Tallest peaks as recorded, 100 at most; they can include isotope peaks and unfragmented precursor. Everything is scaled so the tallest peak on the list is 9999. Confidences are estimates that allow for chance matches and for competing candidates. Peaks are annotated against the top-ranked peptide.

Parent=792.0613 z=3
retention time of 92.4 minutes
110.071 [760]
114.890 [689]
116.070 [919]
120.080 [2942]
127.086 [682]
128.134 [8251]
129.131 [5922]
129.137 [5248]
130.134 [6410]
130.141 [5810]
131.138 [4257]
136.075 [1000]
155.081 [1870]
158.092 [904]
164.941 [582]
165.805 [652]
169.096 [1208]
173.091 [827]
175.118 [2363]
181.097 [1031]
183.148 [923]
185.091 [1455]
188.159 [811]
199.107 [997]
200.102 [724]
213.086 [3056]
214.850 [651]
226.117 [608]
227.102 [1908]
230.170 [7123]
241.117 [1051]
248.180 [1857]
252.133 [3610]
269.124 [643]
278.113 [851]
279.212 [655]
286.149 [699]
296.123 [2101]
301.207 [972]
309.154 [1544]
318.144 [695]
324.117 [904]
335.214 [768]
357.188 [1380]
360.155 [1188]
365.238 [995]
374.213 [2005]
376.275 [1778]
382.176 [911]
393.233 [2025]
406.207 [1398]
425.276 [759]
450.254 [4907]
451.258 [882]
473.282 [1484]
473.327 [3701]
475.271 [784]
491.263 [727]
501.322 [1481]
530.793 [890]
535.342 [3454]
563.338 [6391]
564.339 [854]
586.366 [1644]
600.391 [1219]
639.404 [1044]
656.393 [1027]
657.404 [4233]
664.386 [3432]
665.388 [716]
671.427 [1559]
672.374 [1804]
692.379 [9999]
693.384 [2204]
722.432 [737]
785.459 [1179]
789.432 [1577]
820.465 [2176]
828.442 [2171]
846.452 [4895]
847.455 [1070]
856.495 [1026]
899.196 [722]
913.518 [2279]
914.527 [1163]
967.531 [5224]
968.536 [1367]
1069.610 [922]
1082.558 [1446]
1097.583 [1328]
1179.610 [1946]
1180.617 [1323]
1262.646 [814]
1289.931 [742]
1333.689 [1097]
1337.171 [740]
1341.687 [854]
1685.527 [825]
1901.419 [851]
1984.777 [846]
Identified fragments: imm. F 120.08; int PG-CO 127.09; reporter 128.13; reporter 129.13; reporter 129.14; reporter 130.13; reporter 130.14; reporter 131.14; imm. Y 136.08; int PG 155.08; y1-NH3 158.09; int PA 169.10; y1 175.12; int PD-CO 185.09; int EP-CO 199.11; int AQ 200.10; int PD 213.09; int GPA 226.12; int EP 227.10; whole tag 230.17; int PGP 252.13; y2-NH3 286.15; y3-NH3 357.19; int PDF 360.16; a1 365.24; y3 374.21; int FYA 382.18; b1 393.23; b2 450.25; b2 iso1 451.26; y4 473.28; a3 535.34; b3 563.34; b3 iso1 564.34; y5 586.37; y6 657.40; a4 664.39; a4 iso1 665.39; b4 692.38; b4 iso1 693.38; b5 789.43; y7 820.47; b6-H2O 828.44; b6 846.45; b6 iso1 847.46; y8 967.53; y8 iso1 968.54; y9 1082.56; b9-H3PO4 1097.58; y10 1179.61; y10 iso1 1180.62; y11-H3PO4 1262.65; y12-H3PO4 1333.69
Peptide: [TMT6plex]-YGLEPGPAT[Phospho]PDFYALVAQR (99%)
PTMs: a TMT 6/10/11-plex tag on the N-terminus and phosphorylation on T9 | Error: +0.5 ppm | Intensity explained: 74% | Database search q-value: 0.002 | Precursor neutral mass: 2373.162 Da | Specificity: one end was not made by the enzyme | Order not fixed by the main ion series: P7-T9, A17-Q18

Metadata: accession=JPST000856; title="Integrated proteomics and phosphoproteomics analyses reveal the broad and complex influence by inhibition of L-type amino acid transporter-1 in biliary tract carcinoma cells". The origin of the sample is Homo sapiens. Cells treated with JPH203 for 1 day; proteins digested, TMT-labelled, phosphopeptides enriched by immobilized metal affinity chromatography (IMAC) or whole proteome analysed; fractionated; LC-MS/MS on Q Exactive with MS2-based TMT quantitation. Conditions of this sample: strain: KKU-213; material: biliary tract cancer cells; extract: IMAC phosphopeptide enrichment. Protein digestion was performed with trypsin. Mass spectrometer: Q Exactive.